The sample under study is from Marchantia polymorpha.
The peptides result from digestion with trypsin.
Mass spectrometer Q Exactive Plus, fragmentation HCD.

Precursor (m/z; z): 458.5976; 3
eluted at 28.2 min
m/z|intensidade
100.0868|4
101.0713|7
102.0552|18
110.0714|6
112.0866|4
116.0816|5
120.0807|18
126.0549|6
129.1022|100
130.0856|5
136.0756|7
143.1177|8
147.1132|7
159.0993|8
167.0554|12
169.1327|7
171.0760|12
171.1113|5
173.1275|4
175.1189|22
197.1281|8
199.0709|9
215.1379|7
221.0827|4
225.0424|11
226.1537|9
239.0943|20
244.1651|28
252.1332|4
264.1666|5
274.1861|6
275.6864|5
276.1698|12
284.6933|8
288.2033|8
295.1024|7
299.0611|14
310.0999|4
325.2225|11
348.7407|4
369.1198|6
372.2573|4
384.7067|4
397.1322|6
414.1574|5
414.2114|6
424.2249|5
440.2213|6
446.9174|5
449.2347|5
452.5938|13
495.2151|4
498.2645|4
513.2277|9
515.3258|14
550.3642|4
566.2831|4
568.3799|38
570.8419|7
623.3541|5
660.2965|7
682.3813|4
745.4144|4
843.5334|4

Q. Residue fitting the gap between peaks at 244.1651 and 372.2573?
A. The two peaks differ by 128.0922; this matches lysine (K), residue mass 128.0950.

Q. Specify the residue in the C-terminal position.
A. Lysine (K)

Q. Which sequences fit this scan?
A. QSESVFKPVKPK
Estimated probability: 0.99

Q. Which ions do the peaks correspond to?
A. y1 at 147.1132, y2 at 244.1651, y3 at 372.2573, y5 at 568.3799, y5++ at 284.6933, y6++ at 348.7407, y7 at 843.5334, y9++ at 515.3258, y11++ at 623.3541, y1-H2O at 129.1022, y1-NH3 at 130.0856, y2-H2O at 226.1537, y10-H2O++ at 570.8419, b2-NH3 at 199.0709, b4-H2O at 414.1574, b5-H2O at 513.2277, b6-H2O at 660.2965, a1 at 101.0713, prec-H2O+++ at 452.5938, internal KPV at 325.2225, immonium E at 102.0552, immonium F at 120.0807

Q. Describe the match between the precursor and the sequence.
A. The theoretical m/z is 458.5978, which gives an error of -0.3 ppm.

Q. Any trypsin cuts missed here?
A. Count: 0.

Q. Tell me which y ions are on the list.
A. y1, y2, y3, y5, y6, y7, y9 and y11.